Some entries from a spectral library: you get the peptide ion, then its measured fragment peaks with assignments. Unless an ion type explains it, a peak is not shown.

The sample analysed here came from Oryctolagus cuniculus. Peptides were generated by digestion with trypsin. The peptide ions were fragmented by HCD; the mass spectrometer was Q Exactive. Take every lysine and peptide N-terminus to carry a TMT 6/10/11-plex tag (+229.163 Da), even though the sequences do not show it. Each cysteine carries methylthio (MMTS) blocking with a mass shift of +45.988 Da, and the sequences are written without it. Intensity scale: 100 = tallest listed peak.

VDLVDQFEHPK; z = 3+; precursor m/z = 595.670
101.071 6 immonium Q
102.055 6 immonium E
110.071 86 immonium H
120.081 37 immonium F
230.170 28 tag ion
237.167 5 y2++
244.092 4 internal DQ
249.098 3 internal EH-H2O
267.109 4 internal EH
301.242 4 a1
305.696 4 y3++
329.237 5 b1
376.275 19 y1
444.264 22 b2
473.328 100 y2
529.352 2 a3
557.348 22 b3
610.386 4 y3
656.418 14 b4
739.428 3 y4
771.443 33 b5
871.506 4 a6
899.503 18 b6
1046.570 5 b7
1175.610 9 b8
ID confidence: 99%

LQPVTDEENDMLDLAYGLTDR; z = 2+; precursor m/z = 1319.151
101.072 4 immonium Q
112.087 5 immonium R-NH3
157.108 3 y1-H2O
158.093 6 y1-NH3
169.133 7 internal PV-CO
175.119 63 y1
197.128 8 internal PV
217.081 5 internal TD
229.118 3 internal LD
230.170 96 tag ion
290.146 5 y2
292.129 3 internal AYG
315.259 41 a1
343.254 99 b1
346.124 4 internal TDE
360.158 5 internal DML
374.166 4 y3-NH3
391.194 8 y3
443.318 26 a2
471.312 100 b2
504.278 3 y4
542.245 3 internal PVTDE
561.298 10 y5
568.366 7 b3
639.439 9 a4
667.433 10 b4
707.331 4 y6-NH3
724.358 8 y6
768.484 6 b5
795.399 9 y7
883.507 11 b6
891.457 3 y8-NH3
908.482 59 y8
1012.547 3 b7
1023.509 6 y9
1267.630 16 y11
1370.665 7 b10
1496.693 7 y13
1754.796 7 y15
2148.965 4 y19-H2O
2166.969 6 y19
ID confidence: 99%

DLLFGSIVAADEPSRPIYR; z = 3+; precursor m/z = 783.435
120.081 62 immonium F
136.076 29 immonium Y
175.119 76 y1
230.170 34 tag ion
345.197 86 b1
444.755 100 y7++
458.280 79 b2
509.275 56 y8++
509.777 67 y8++ isotope
548.318 43 y4
571.364 73 b3
775.455 45 b5
862.483 56 b6
871.475 52 y7-NH3
889.463 31 y16++
975.568 49 b7
1074.633 28 b8
ID confidence: 99%

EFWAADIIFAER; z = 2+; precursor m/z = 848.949
112.087 10 immonium R-NH3
120.081 36 immonium F
158.092 16 y1-NH3
159.091 18 immonium W
175.119 100 y1
201.087 8 internal AE
230.170 85 tag ion
258.108 8 internal AAD
287.135 7 y2-NH3
304.161 9 y2
331.217 43 a1
348.157 6 internal FAE
358.171 10 y3-NH3
359.212 74 b1
375.199 8 y3
405.193 6 internal FWA
444.188 9 internal WAAD
478.286 14 a2
505.241 8 y4-NH3
506.279 50 b2
522.265 12 y4
635.349 12 y5
664.363 22 a3
692.361 29 b3
748.434 64 y6
763.396 17 b4
863.460 8 y7
934.497 7 y8
935.500 8 y8 isotope
949.461 90 b6
1005.534 20 y9
1062.543 24 b7
1175.618 8 b8
1191.611 17 y10
1338.677 23 y11
ID confidence: 99%

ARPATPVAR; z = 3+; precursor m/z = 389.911
112.087 37 immonium R-NH3
141.102 6 internal PA-CO
158.092 35 y1-NH3
169.097 13 internal PA
169.133 45 internal PV-CO
175.119 100 y1
197.129 11 internal PV
221.642 24 y4++
229.129 21 y2-NH3
229.158 24 b2++
230.170 26 tag ion
246.156 15 y2
269.171 33 b3-NH3++
270.145 11 internal PAT
273.211 10 a1
301.207 21 b1
313.201 13 b4++
345.225 27 y3
354.721 9 b5-H2O++
363.727 39 b5++
403.248 6 b6-H2O++
412.252 10 b6++
425.250 17 y4-NH3
440.282 79 b2-NH3
442.277 87 y4
461.787 14 b7++
537.337 7 b3-NH3
543.324 14 y5
608.369 22 b4-NH3
614.362 10 y6
711.412 44 y7
ID confidence: 99%